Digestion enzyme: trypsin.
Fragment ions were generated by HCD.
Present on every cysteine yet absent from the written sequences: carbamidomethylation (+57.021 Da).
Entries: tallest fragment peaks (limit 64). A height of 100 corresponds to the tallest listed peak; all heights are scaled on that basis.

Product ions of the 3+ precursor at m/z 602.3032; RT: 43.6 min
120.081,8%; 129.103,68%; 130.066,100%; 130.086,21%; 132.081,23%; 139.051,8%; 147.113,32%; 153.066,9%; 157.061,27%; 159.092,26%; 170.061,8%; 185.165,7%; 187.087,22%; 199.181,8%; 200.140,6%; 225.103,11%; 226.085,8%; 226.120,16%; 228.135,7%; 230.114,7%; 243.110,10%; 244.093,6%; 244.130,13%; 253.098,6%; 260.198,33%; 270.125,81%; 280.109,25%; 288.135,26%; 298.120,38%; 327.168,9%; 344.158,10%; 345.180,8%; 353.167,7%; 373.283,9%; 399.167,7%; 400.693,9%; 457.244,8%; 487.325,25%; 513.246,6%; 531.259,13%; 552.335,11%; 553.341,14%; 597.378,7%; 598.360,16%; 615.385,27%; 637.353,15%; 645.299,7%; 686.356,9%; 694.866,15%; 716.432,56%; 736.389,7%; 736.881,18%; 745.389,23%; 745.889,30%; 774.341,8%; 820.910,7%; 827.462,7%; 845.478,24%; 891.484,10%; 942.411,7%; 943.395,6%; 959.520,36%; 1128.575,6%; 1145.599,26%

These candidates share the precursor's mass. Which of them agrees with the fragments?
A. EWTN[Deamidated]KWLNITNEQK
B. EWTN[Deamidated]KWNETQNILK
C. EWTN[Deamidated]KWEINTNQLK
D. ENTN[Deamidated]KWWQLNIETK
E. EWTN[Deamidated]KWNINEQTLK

Option B.

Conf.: very high, 99%
Peak assignments: 129.103 y1-H2O, 130.086 y1-NH3, 147.113 y1, 159.092 immonium W, 200.140 internal NI-CO, 226.085 internal NE-H2O, 228.135 internal NI, 230.114 internal TQ, 243.110 internal QN, 244.093 internal NE, 244.130 internal N[Deamidated]K, 260.198 y2, 288.135 a2, 298.120 b2-H2O, 327.168 internal TN[Deamidated]K-H2O, 344.158 internal TQN, 345.180 internal TN[Deamidated]K, 373.283 y3, 399.167 b3-H2O, 457.244 internal TQNI, 487.325 y4, 531.259 internal WTN[Deamidated]K, 598.360 y5-NH3, 615.385 y5, 637.353 y10++, 686.356 y11-NH3++, 694.866 y11++, 716.432 y6, 736.389 y12-H2O++, 736.881 y12-NH3++, 745.389 y12++, 745.889 y12++ isotope, 827.462 y7-H2O, 845.478 y7, 942.411 b7-H2O, 943.395 b7-NH3, 959.520 y8, 1128.575 y9-NH3, 1145.599 y9